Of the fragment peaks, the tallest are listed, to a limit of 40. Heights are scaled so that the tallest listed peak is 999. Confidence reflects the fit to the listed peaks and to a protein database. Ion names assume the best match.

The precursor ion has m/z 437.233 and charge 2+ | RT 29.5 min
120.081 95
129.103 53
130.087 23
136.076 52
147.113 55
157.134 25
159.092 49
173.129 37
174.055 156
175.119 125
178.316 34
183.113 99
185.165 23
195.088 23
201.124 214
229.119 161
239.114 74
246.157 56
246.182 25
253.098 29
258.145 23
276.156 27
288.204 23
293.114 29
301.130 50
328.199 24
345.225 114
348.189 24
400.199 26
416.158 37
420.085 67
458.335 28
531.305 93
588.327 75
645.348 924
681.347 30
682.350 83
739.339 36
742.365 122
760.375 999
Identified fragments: 175.119 = y1 +R | 246.157 = y2 +A | 345.225 = y3 +V | 531.305 = y4 +W | 588.327 = y5 +G | 645.348 = y6 +G | 760.375 = y7 +D | 229.119 = b2 +ID | 328.199 = y3-NH3 | 742.365 = y7-H2O | 201.124 = a2 | 258.145 = a3 | 301.130 = int. GGW | 400.199 = int. GGWV | 416.158 = int. DGGW | 159.092 = immonium W
Plausible peptides:
1. IDGGWVAR 99%
Intensity explained: 73%
Source protein: Protocadherin Fat 4 (FAT4, Q6V0I7)
Residues: 3167-3174
Neutral mass: 872.451 Da
Peptide ends: one end was not made by the enzyme
Order not shown by the fragments: none

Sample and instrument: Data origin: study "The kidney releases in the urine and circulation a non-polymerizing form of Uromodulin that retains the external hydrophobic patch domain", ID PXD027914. organism=Homo sapiens. Recorded for this sample: method: Orbitrap Fusion Lumos, trypsin digest, EThcD. Protein cleavage by trypsin. For these spectra the fragmentation method was HCD.